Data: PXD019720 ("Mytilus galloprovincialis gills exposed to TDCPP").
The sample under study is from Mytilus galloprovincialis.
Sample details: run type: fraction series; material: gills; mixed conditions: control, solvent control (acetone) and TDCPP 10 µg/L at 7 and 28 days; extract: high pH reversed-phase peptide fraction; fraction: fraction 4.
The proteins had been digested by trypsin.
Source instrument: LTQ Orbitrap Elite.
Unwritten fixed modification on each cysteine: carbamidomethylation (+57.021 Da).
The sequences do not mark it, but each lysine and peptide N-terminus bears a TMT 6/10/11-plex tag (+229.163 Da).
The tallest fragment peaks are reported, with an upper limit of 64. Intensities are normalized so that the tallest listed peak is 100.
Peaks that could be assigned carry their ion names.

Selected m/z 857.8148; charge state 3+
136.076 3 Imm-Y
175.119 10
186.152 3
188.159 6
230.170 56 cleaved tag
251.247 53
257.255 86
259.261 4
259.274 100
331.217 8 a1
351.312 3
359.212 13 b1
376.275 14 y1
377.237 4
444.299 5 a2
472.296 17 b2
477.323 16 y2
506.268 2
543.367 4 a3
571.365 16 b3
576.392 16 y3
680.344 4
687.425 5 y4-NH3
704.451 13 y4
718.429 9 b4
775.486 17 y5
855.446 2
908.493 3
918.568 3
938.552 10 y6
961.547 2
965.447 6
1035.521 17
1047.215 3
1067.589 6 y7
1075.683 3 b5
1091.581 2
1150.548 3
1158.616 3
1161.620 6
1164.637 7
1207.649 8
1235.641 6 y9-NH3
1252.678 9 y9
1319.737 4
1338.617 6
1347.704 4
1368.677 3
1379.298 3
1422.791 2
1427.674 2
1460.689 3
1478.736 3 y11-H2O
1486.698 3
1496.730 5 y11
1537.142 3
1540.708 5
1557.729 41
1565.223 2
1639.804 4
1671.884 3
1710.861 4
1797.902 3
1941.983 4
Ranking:
- ELVFKEDGQEYAQVTK [near certain, 99%]
PTMs: only the fixed ones
Chemical formula: C108[13C]12H190N23[15N]3O35
Calculated monoisotopic mass: 2570.4201 Da
Precursor mass error: +1.0 ppm
Matched intensity: 37%
Backbone bonds with an ion: 13 of 15
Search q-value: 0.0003
Protein match: Eukaryotic translation initiation factor 4C (MGAL_10B047813, A0A8B6ERN5)
Order not shown by the fragments: E6-D7, G8-Q9